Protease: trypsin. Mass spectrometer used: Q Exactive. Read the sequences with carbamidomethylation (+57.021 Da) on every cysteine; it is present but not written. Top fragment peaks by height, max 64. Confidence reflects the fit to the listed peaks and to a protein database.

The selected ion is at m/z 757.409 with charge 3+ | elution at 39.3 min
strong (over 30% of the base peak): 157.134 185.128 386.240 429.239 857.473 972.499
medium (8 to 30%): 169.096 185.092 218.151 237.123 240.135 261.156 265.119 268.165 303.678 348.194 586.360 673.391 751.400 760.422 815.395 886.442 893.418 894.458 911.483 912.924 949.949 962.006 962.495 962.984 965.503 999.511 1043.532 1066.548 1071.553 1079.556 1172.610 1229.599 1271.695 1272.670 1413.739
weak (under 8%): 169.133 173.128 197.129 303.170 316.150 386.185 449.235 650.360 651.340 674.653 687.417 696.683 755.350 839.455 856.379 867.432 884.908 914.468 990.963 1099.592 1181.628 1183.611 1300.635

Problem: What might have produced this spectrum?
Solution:
- IAYTATAGHLVTVDPSSSLPAAK, probability 0.99

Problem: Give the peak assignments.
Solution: 218.151 y2, 386.240 y4, 586.360 y6, 673.391 y7, 760.422 y8, 857.473 y9, 429.239 y9 2+, 972.499 y10, 1071.553 y11, 1172.610 y12, 1271.695 y13, 911.483 y19 2+, 962.006 y20 2+, 1043.532 y21 2+, 185.128 b2, 348.194 b3, 449.235 b4, 886.442 b9, 999.511 b10, 1413.739 b14, 839.455 y9-H2O, 1181.628 b12-H2O, 157.134 a2, 751.400 parent-H2O 3+, 169.096 int PA, 185.092 int PS, 237.123 int YT-CO, 240.135 int PAA, 265.119 int YT, 316.150 int TVD